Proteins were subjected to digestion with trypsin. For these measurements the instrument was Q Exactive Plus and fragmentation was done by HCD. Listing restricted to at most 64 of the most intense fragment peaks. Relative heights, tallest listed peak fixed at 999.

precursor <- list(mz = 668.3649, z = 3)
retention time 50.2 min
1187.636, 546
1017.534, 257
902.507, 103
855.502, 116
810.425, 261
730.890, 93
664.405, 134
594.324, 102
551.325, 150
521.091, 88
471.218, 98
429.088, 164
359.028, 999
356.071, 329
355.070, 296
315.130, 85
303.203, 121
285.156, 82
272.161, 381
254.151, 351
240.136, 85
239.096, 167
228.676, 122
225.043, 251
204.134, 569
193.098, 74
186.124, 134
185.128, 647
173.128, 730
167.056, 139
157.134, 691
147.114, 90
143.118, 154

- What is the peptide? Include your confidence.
    LASLGTSSVGLDTHLTFVGK	very strong

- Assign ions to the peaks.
  y(1)	147.114
a(2)	157.134
b(2)	185.128
y(2)-H2O	186.124
y(2)	204.134
b(3)-H2O	254.151
b(3)	272.161
y(3)	303.203
y(5)	551.325
y(11)^2	594.324
y(6)	664.405
y(14)^2	730.890
y(8)	902.507
y(9)	1017.534
y(11)	1187.636